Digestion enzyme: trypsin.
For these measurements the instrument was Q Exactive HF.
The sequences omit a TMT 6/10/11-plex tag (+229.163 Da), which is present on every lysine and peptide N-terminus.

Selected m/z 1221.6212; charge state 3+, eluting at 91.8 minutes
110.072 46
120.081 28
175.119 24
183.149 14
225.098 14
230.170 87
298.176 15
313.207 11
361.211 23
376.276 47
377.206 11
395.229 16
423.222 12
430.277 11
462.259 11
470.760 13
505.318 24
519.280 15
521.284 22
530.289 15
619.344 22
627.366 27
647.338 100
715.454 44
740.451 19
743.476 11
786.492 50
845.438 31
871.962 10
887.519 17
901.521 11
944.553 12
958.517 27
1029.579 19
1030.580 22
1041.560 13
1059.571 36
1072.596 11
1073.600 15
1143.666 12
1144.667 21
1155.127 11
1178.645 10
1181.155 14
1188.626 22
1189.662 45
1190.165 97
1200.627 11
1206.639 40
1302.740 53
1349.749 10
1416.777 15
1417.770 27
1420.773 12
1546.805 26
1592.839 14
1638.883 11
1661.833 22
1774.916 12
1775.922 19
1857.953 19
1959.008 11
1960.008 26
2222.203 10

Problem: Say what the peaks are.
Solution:
175.119 → y1
430.277 → y4
743.476 → y7
944.553 → y9
1144.667 → y11
1302.740 → y13
1417.770 → y14
1546.805 → y15
1661.833 → y16
1774.916 → y17
361.211 → b1
462.259 → b2
519.280 → b3
647.338 → b4
845.438 → b6
958.517 → b7
1059.571 → b8
1206.639 → b9
1416.777 → b11
1857.953 → y18-64
1959.008 → y19-64
1041.560 → b8-18
1188.626 → b9-18
619.344 → a4
1178.645 → a9
225.098 → SH internal
298.176 → PIS internal
110.072 → imm. H
120.081 → imm. F
230.170 → tag ion
1775.922 → y17 iso1

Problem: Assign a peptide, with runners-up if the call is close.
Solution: MTGQPTITFPISHTM(+15.99)LDEDGTSLNSSILAALR [near certain, 99%]
Likely interfering peptide: M(+15.99)LSNLFANYLGADAPIEK (2+), giving y1 376.276, y2 505.318, y4 715.454, y5 786.492, y6 901.521, y8 1029.579